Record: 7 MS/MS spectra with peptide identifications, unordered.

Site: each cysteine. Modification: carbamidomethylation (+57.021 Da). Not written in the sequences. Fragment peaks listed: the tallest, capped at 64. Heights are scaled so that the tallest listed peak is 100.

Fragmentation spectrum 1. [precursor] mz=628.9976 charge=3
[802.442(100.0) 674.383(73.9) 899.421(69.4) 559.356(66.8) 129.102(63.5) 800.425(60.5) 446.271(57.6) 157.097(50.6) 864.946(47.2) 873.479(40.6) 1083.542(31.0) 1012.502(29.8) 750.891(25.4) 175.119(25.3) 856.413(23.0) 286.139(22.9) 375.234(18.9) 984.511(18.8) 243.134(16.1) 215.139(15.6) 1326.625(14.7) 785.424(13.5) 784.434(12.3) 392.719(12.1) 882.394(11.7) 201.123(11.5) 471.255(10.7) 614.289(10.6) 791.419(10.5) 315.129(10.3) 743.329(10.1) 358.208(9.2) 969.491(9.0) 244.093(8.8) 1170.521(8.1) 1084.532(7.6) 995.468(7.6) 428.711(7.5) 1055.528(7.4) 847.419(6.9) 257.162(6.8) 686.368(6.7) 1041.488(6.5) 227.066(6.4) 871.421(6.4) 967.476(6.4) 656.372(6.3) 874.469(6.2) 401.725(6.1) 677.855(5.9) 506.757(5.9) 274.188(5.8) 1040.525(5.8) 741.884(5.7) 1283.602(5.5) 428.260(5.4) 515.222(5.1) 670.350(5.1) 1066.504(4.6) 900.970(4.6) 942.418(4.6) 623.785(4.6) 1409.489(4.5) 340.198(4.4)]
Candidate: [Carbamyl]-LEVERDNLAQDLATVR
Probability: 99%
Elemental formula: C78H133N25O29 | Species: Homo sapiens
What each peak is: 129.102 -> a1, 157.097 -> b1, 175.119 -> y1, 201.123 -> internal-TV, 244.093 -> internal-QD, 257.162 -> y2-NH3, 274.188 -> y2, 286.139 -> b2, 315.129 -> internal-AQD, 358.208 -> y3-NH3, 375.234 -> y3, 392.719 -> y7-H2O^2, 401.725 -> y7^2, 428.260 -> y4-H2O, 446.271 -> y4, 506.757 -> b8^2, 515.222 -> internal-ERDN, 559.356 -> y5, 656.372 -> y6-H2O, 670.350 -> b5, 674.383 -> y6, 677.855 -> y12-NH3^2, 686.368 -> y12^2, 741.884 -> y13-H2O^2, 750.891 -> y13^2, 784.434 -> y7-H2O, 791.419 -> y14-H2O^2, 800.425 -> y14^2, 802.442 -> y7, 847.419 -> b15-NH3^2, 864.946 -> y15^2, 871.421 -> a7, 873.479 -> y8, 882.394 -> b7-NH3, 899.421 -> b7, 984.511 -> a8, 1012.502 -> b8, 1083.542 -> b9, 1326.625 -> b11

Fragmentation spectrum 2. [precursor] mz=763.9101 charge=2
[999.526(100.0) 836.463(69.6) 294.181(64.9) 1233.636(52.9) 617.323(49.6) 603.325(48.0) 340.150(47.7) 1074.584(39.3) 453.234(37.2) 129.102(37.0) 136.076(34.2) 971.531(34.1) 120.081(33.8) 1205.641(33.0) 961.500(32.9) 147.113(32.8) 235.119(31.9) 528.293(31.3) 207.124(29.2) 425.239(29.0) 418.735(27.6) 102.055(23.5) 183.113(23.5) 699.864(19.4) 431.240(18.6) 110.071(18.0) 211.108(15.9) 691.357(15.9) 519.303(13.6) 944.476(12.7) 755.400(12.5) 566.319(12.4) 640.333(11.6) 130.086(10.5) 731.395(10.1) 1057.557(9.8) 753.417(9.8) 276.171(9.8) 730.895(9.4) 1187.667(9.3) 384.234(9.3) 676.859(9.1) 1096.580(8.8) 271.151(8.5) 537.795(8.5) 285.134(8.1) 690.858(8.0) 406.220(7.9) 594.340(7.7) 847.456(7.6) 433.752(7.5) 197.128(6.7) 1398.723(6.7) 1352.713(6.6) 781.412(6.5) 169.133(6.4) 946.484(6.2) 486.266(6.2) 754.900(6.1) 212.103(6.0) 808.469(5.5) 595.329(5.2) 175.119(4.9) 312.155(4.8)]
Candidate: [Gln->pyro-Glu]-QVEILNRYPHFK
Probability: 99%
Elemental formula: C72H107N19O18 | Species: Homo sapiens
What each peak is: 102.055 -> imm E, 110.071 -> imm H, 120.081 -> imm F, 129.102 -> y1-H2O, 130.086 -> y1-NH3, 136.076 -> imm Y, 147.113 -> y1, 183.113 -> a2, 207.124 -> internal-PH-CO, 211.108 -> b2, 235.119 -> internal-PH, 271.151 -> internal-NR, 276.171 -> y2-H2O, 285.134 -> internal-HF, 294.181 -> y2, 312.155 -> a3, 340.150 -> b3, 384.234 -> internal-LNR, 418.735 -> b7^2, 425.239 -> a4, 431.240 -> y3, 453.234 -> b4, 528.293 -> y4, 537.795 -> y8^2, 566.319 -> b5, 594.340 -> y9^2, 617.323 -> b10^2, 690.858 -> b11^2, 691.357 -> y5, 754.900 -> parent-H2O^2, 755.400 -> parent-NH3^2, 808.469 -> a7, 836.463 -> b7, 847.456 -> y6, 944.476 -> y7-NH3, 961.500 -> y7, 971.531 -> a8, 999.526 -> b8, 1057.557 -> y8-NH3, 1074.584 -> y8, 1096.580 -> b9, 1187.667 -> y9, 1205.641 -> a10, 1233.636 -> b10

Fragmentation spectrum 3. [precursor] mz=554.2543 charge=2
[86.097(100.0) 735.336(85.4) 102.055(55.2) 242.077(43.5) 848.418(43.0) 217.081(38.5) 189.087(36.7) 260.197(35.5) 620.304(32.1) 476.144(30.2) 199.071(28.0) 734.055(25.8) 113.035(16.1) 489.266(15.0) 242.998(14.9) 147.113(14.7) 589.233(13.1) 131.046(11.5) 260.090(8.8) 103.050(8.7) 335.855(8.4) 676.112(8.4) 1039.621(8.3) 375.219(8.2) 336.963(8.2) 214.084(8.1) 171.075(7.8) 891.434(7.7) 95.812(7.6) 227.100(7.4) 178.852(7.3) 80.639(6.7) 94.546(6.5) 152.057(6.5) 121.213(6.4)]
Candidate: [Carbamyl]-SEIDMNDIK
Probability: 99%
Elemental formula: C44H74N12O19S | Species: Homo sapiens
What each peak is: 86.097 -> imm L/I, 102.055 -> imm E, 103.050 -> a1, 131.046 -> b1, 147.113 -> y1, 242.077 -> b2-H2O, 260.090 -> b2, 260.197 -> y2, 375.219 -> y3, 476.144 -> internal-DMND, 489.266 -> y4, 620.304 -> y5, 735.336 -> y6, 848.418 -> y7

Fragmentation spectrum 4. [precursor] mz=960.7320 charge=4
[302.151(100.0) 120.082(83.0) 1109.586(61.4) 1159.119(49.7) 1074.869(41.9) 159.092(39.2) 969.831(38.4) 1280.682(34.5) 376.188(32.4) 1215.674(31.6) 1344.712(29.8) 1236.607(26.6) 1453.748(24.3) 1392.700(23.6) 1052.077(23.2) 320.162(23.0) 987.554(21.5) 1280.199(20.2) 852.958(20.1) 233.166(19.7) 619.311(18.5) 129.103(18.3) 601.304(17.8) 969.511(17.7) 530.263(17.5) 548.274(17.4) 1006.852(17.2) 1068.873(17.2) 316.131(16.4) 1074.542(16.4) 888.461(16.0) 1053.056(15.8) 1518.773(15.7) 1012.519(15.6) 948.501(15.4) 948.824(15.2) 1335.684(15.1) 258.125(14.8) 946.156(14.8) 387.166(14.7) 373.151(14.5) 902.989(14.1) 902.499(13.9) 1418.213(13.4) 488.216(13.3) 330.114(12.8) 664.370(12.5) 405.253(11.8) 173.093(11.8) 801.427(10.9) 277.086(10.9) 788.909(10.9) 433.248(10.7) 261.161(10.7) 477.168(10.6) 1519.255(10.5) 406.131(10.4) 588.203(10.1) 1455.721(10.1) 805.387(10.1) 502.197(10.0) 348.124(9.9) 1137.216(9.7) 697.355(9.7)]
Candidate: ATFLDAWEAM[Oxidation]EELVDEGLVKALGVSNFSHFQIEK
Probability: 99%
Elemental formula: C174H263N41O55S | Species: Homo sapiens
What each peak is: 120.082 -> imm F, 129.103 -> y1-H2O, 159.092 -> imm W, 173.093 -> b2, 233.166 -> internal-FL-CO, 258.125 -> internal-AW, 261.161 -> internal-FL, 277.086 -> internal-M[Oxidation]E, 302.151 -> b3-H2O, 316.131 -> internal-WE, 320.162 -> b3, 330.114 -> internal-EAM[Oxidation]-H2O, 348.124 -> internal-EAM[Oxidation], 373.151 -> internal-DAW, 376.188 -> internal-FLD, 387.166 -> internal-AWE, 405.253 -> a4, 406.131 -> internal-M[Oxidation]EE, 433.248 -> b4, 477.168 -> internal-EAM[Oxidation]E, 502.197 -> internal-DAWE, 530.263 -> b5-H2O, 548.274 -> b5, 601.304 -> b6-H2O, 619.311 -> b6, 664.370 -> y5, 788.909 -> y14^2, 801.427 -> y6, 805.387 -> b7, 852.958 -> y15^2, 888.461 -> y7, 902.499 -> y16^2, 969.511 -> y26^3, 987.554 -> y18^2, 1012.519 -> y27^3, 1052.077 -> y19^2, 1074.542 -> y28^3, 1074.869 -> y28^3+i, 1109.586 -> y20^2, 1159.119 -> y21^2, 1215.674 -> y22^2, 1236.607 -> y10, 1280.199 -> y23^2, 1335.684 -> y11, 1344.712 -> y24^2, 1392.700 -> y12, 1418.213 -> y25^2, 1453.748 -> y26^2

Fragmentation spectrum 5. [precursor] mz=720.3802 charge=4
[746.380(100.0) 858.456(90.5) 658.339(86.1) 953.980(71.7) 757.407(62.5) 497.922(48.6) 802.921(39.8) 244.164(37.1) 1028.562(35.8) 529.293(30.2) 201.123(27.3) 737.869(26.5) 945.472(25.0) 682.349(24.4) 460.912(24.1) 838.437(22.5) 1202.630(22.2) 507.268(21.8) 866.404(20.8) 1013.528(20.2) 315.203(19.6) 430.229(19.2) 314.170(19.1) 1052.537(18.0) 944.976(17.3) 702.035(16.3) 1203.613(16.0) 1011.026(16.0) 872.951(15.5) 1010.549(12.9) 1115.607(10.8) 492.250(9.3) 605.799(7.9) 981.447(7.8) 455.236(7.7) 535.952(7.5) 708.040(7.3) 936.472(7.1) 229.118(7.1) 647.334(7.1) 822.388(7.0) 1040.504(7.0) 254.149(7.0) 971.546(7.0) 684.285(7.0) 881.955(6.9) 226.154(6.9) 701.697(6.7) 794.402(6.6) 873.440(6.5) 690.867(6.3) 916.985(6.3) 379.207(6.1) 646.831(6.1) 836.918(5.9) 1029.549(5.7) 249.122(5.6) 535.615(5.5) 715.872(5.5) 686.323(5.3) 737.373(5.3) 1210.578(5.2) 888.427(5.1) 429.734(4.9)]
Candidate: KNHEEEVKGLQAQIASSGLTVEVDAPK as its M+1 isotope
Probability: 90%
Elemental formula: C123H205N35O44 | Species: Homo sapiens
What each peak is: 201.123 -> internal-TV, 226.154 -> y2-H2O, 229.118 -> internal-EV, 244.164 -> y2, 315.203 -> y3, 379.207 -> y7^2, 429.734 -> y8^2, 430.229 -> y4, 455.236 -> b12^3, 497.922 -> b13^3, 529.293 -> y5, 535.615 -> b14^3, 535.952 -> b14^3+i, 646.831 -> b11^2, 647.334 -> b11^2+i, 658.339 -> y6, 682.349 -> b12^2, 715.872 -> parent-NH3^4, 737.373 -> b13-H2O^2, 737.869 -> b13-NH3^2, 746.380 -> b13^2, 757.407 -> y7, 794.402 -> b14-NH3^2, 802.921 -> b14^2, 838.437 -> b15^2, 858.456 -> y8, 866.404 -> b7, 872.951 -> b16-H2O^2, 873.440 -> b16-NH3^2, 881.955 -> b16^2, 944.976 -> b18-H2O^2, 945.472 -> b18-NH3^2, 953.980 -> b18^2, 971.546 -> y9, 1010.549 -> y10-H2O, 1028.562 -> y10, 1052.537 -> b20-NH3^2, 1202.630 -> y12

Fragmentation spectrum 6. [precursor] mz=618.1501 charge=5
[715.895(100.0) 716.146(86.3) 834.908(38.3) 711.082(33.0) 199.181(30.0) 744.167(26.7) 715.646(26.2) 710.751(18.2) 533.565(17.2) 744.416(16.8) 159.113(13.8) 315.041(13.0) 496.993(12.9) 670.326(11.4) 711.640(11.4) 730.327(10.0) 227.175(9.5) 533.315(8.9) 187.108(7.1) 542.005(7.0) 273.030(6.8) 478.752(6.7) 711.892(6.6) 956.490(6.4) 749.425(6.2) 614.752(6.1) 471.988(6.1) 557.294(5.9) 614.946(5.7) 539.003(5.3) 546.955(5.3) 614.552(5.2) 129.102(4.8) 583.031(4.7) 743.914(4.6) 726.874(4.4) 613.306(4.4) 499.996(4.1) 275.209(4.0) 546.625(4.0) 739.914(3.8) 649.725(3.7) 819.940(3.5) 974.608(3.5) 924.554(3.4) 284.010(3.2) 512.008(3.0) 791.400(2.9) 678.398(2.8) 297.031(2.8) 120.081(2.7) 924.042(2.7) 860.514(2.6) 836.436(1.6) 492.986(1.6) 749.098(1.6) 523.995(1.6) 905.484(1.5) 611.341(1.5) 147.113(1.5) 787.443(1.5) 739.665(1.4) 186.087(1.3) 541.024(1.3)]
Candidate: LIGRTWNDPSVQQDIKFLPFKVVEKK as its M+1 isotope
Probability: 85%
Other possibilities: anything else (15%)
Elemental formula: C144H229N37O38 | Species: Homo sapiens
What each peak is: 120.081 -> imm F, 129.102 -> y1-H2O, 147.113 -> y1, 199.181 -> a2, 227.175 -> b2, 275.209 -> y2, 478.752 -> b8^2, 614.552 -> parent-NH3^5, 614.752 -> parent-NH3^5+i, 678.398 -> y17^3, 710.751 -> y18^3, 711.082 -> y18^3+i, 749.098 -> y19^3, 924.042 -> y15^2, 956.490 -> b8, 974.608 -> y8

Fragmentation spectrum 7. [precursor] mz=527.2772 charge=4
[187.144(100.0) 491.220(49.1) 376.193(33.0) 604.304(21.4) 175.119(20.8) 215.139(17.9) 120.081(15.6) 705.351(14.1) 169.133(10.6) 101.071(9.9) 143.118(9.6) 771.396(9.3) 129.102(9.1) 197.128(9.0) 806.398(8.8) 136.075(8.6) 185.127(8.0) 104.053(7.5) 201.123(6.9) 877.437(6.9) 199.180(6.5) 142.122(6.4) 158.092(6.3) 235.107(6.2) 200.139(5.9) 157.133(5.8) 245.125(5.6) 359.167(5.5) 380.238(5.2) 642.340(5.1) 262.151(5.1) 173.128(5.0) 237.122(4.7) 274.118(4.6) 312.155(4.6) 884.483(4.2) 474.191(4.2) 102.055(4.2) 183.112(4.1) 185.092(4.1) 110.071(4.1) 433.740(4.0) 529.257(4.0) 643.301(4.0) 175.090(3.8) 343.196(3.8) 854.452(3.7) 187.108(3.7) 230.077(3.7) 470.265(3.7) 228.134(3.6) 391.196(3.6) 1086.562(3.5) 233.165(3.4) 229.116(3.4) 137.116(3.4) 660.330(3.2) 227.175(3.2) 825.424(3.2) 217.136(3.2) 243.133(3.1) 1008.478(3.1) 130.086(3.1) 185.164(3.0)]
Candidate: TIEELRDKIMATTIDNSR
Probability: 99%
Elemental formula: C87H152N26O32S | Species: Homo sapiens
What each peak is: 102.055 -> imm E, 104.053 -> imm M, 158.092 -> y1-NH3, 175.119 -> y1, 187.144 -> a2, 197.128 -> b2-H2O, 201.123 -> internal-ID-CO, 215.139 -> b2, 229.116 -> internal-ID, 230.077 -> internal-DN, 243.133 -> internal-IE, 245.125 -> y2-NH3, 262.151 -> y2, 359.167 -> y3-NH3, 376.193 -> y3, 474.191 -> y4-NH3, 491.220 -> y4, 604.304 -> y5, 642.340 -> b11-NH3^2, 705.351 -> y6, 806.398 -> y7, 877.437 -> y8, 1008.478 -> y9

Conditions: The sample analysed here came from Homo sapiens. Protease: trypsin. Peptides were fragmented with HCD.